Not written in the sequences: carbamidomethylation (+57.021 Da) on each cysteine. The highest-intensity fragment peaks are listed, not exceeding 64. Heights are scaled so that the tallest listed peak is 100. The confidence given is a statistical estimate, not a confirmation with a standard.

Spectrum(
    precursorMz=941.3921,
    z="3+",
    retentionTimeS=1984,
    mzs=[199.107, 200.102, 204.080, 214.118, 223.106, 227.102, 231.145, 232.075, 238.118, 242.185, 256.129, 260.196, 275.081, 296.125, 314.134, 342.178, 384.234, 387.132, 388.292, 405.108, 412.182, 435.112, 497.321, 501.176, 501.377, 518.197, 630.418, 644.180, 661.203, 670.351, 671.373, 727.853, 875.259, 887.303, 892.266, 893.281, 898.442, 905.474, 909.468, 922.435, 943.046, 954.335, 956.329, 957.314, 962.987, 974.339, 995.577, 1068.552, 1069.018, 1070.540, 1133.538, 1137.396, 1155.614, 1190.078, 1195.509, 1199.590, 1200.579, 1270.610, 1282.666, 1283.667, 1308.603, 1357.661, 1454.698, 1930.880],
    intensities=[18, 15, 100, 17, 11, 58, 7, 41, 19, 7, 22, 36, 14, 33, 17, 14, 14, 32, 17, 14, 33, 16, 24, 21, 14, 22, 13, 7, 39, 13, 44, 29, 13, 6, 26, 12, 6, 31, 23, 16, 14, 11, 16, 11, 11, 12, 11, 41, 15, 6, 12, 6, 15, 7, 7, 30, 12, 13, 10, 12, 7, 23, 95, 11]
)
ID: CAPECNCPESYPSAMYCDELKLK
Probability correct: 0.99
Precursor error: +0.7 ppm | Share of listed intensity explained: 64% | Bond coverage: 12 of 22
Fragment assignments:
| m/z | ion |
|---|---|
| 260.196 | y2 |
| 388.292 | y3 |
| 501.377 | y4 |
| 630.418 | y5 |
| 905.474 | y7 |
| 1068.552 | y8 |
| 1199.590 | y9 |
| 1270.610 | y10 |
| 1357.661 | y11 |
| 1454.698 | y12 |
| 727.853 | y12++ |
| 1930.880 | y16 |
| 232.075 | b2 |
| 892.266 | b7 |
| 242.185 | y2-H2O |
| 875.259 | b7-NH3 |
| 204.080 | a2 |
| 199.107 | internal PE-CO |
| 227.102 | internal PE |
| 238.118 | internal PSA-H2O |
| 256.129 | internal PSA |
| 275.081 | internal CN |
| 296.125 | internal PES-H2O |
| 314.134 | internal PES |
| 387.132 | internal PEC |
| 405.108 | internal CDE |
| 435.112 | internal CNC |
| 501.176 | internal PECN |
| 661.203 | internal PECNC |

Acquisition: The sample originates from Homo sapiens. Sample conditions: material: lung tissue; clinical group: lung squamous cell carcinoma tumor; method: label-free LC-MS/MS, Q Exactive, basic reversed-phase fractionation; fraction: bRPLC fraction 12. The experiment used HCD for fragmentation.